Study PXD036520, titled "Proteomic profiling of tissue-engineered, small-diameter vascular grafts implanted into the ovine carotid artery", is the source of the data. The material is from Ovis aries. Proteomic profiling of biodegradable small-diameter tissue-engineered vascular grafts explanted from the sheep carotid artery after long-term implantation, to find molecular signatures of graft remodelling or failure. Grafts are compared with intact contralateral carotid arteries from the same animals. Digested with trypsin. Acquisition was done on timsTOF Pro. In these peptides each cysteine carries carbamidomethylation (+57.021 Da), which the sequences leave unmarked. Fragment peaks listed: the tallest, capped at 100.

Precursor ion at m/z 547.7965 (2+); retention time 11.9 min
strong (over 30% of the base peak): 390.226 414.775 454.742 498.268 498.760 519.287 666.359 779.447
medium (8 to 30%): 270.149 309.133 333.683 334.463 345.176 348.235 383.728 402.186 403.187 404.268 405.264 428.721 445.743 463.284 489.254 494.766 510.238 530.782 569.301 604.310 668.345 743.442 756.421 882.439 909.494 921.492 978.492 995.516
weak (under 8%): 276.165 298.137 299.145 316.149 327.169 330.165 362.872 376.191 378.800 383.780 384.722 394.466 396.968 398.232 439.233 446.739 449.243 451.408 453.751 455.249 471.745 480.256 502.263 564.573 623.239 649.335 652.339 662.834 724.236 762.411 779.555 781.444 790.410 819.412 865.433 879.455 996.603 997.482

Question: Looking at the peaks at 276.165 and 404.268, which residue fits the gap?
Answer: Measured gap 128.103 versus residue mass 128.095: a match to lysine (K).

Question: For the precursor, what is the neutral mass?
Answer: 1093.578 Da, found by subtracting 1.00728 from the m/z and multiplying the difference by 2.

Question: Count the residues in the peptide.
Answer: A total of 9 residues.

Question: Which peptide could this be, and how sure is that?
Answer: VSELFDKTR, firm

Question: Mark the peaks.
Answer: 276.165 = y2, 404.268 = y3, 519.287 = y4, 666.359 = y5, 333.683 = y5^2, 779.447 = y6, 390.226 = y6^2, 454.742 = y7^2, 995.516 = y8, 498.268 = y8^2, 316.149 = b3, 819.412 = b7, 502.263 = y4-17, 649.335 = y5-17, 762.411 = y6-17, 445.743 = y7-18^2, 978.492 = y8-17, 489.254 = y8-18^2, 298.137 = b3-18, 327.169 = internal-DKT-18, 330.165 = internal-SEL, 345.176 = internal-DKT